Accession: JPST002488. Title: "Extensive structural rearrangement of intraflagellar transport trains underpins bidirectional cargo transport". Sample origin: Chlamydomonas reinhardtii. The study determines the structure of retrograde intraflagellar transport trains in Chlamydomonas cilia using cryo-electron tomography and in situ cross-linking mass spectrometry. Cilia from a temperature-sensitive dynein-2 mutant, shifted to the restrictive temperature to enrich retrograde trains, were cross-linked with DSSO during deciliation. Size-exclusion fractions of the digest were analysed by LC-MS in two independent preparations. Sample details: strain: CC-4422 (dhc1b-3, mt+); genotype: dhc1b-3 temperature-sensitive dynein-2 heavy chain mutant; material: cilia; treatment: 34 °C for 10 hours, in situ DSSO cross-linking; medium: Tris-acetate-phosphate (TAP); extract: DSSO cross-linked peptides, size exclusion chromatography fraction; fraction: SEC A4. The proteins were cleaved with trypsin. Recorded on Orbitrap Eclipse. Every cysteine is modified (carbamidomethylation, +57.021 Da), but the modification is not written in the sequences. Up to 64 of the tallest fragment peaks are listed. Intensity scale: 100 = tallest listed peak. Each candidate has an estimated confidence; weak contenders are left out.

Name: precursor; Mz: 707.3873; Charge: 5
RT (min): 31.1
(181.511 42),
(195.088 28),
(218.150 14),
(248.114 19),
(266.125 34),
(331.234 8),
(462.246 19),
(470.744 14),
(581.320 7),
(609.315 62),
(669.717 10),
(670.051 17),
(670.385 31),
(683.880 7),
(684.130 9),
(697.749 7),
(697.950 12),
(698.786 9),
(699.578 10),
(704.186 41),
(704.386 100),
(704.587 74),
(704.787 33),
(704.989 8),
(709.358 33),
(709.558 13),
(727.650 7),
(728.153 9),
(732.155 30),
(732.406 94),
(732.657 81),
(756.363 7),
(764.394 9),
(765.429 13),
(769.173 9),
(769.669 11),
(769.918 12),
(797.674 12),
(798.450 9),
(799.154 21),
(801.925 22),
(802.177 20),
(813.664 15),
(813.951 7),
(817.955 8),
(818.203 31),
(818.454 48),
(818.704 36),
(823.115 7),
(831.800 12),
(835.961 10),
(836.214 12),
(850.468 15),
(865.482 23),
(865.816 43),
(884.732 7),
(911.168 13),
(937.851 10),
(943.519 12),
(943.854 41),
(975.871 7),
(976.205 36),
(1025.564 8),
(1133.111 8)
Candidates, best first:
#1 HGAPVFPPHTTVLGDIERPGGRQEVLAVAAELAK (confidence 60%)
Neutral mass: 3531.900 Da
Labelled peaks: 195.088 [b2], 218.150 [y2], 248.114 [b3-H2O], 266.125 [b3], 331.234 [y3], 462.246 [b5], 470.744 [b9++], 581.320 [a6], 609.315 [b6], 669.717 [y19+++], 670.051 [y19+++ isotope], 670.385 [y19+++ 2nd isotope]